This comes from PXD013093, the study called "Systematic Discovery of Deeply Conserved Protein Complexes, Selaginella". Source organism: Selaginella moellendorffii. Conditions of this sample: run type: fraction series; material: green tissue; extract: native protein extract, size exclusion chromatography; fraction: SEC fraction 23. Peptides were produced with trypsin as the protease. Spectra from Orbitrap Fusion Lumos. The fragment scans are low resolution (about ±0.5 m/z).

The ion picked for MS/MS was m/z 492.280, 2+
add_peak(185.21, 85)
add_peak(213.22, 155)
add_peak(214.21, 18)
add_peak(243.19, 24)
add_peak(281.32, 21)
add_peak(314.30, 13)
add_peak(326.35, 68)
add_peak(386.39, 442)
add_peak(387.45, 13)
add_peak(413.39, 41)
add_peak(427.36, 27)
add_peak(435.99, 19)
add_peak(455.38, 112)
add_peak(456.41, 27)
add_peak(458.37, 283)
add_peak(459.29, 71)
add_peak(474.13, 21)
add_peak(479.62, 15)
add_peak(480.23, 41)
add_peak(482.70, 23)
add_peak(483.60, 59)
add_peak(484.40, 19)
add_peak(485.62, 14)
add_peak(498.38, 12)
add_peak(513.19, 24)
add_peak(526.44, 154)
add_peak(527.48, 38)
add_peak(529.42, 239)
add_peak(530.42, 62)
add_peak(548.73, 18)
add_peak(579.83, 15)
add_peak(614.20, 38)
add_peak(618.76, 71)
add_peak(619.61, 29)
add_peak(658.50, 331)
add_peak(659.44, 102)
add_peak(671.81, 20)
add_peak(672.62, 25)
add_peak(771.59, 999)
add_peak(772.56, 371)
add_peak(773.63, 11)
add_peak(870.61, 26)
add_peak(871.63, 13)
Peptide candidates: {"IVIEAPADR": "99%"}
Modified residues: none | Chemical formula: C43H74N12O14 | Cleavages seen: 5 of 8 | Observed mass: 982.545 Da | Residues whose order the peaks leave open: P6-R9
Marked peaks: 185.21 -> a2, 213.22 -> b2, 326.35 -> b3, 386.39 -> y7(2+), 455.38 -> b4, 456.41 -> b4 iso1, 458.37 -> y4, 459.29 -> y4 iso1, 483.60 -> prec-18(2+), 526.44 -> b5, 527.48 -> b5 iso1, 529.42 -> y5, 530.42 -> y5 iso1, 658.50 -> y6, 659.44 -> y6 iso1, 771.59 -> y7, 772.56 -> y7 iso1, 870.61 -> y8, 871.63 -> y8 iso1